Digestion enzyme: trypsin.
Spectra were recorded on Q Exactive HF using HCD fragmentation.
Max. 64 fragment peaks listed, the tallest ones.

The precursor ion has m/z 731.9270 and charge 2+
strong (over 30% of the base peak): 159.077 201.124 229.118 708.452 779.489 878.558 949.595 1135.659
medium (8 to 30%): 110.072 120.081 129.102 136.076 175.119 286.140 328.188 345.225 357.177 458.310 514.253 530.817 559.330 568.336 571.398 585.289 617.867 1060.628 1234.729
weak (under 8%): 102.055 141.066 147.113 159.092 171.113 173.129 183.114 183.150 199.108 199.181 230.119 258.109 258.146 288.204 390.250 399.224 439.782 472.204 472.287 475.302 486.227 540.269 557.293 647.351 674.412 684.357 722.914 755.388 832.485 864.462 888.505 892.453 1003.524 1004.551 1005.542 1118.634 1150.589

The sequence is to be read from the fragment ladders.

Precursor at m/z 731.9270 and 2+, hence neutral mass 1461.839 Da.

y ions read from the C-terminal end; the starting point is water plus a proton (19.018):
y1 175.119: +156.101 = R
y2 288.204: +113.085 = L/I
y3 345.225: +57.021 = G
y4 458.310: +113.085 = L/I
y5 571.398: +113.088 = L/I
y6 708.452: +137.054 = H
y7 779.489: +71.037 = A
y8 878.558: +99.069 = V
y9 949.595: +71.037 = A
y10 1135.659: +186.064 = E(+57.02)
y11 1234.729: +99.070 = V
Beyond the last y ion, up to the whole peptide (MH+): 228.12 = a gap (could be D + L/I, or E + V, in either order)

b series read N-terminus first; origin at a proton (1.007):
b2 229.118: +228.111 = a gap (could be D + L/I, or E + V, or M + P, in either order)
b3 328.188: +99.070 = V
b4 514.253: +186.065 = E(+57.02)
b5 585.289: +71.036 = A
b6 684.357: +99.068 = V
b7 755.388: +71.031 = A
b8 892.453: +137.065 = H
b9 1005.542: +113.089 = L/I

These singly charged ions give only part of the sequence: (228.111 Da)VE(+57.02)AVAHLLGLR. Leu and Ile weigh the same, so both are written L.

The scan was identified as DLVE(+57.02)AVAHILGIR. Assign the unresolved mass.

The gap of 228.111 is DL, calculated 228.111.
Total: 1461.830 Da calculated, 1461.839 Da from the precursor.

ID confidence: 90%
Peak assignments: immonium H = 110.072; int AV = 171.113; y1 = 175.119; a2 = 201.124; b2 = 229.118; int E(+57.02)A = 258.109; int VE(+57.02)-CO = 258.146; int VE(+57.02) = 286.140; y2 = 288.204; b3 = 328.188; y3 = 345.225; int VE(+57.02)A = 357.177; y7 2+ = 390.250; int LVE(+57.02) = 399.224; y8 2+ = 439.782; y4 = 458.310; y9 2+ = 475.302; b4 = 514.253; a5 = 557.293; y10-H2O 2+ = 559.330; y10 2+ = 568.336; y5 = 571.398; b5 = 585.289; y11 2+ = 617.867; y12 2+ = 674.412; b6 = 684.357; y6 = 708.452; precursor-H2O 2+ = 722.914; b7 = 755.388; y7 = 779.489; a8 = 864.462; y8 = 878.558; b8 = 892.453; y9 = 949.595; b9 = 1005.542; y10 = 1135.659; y11 = 1234.729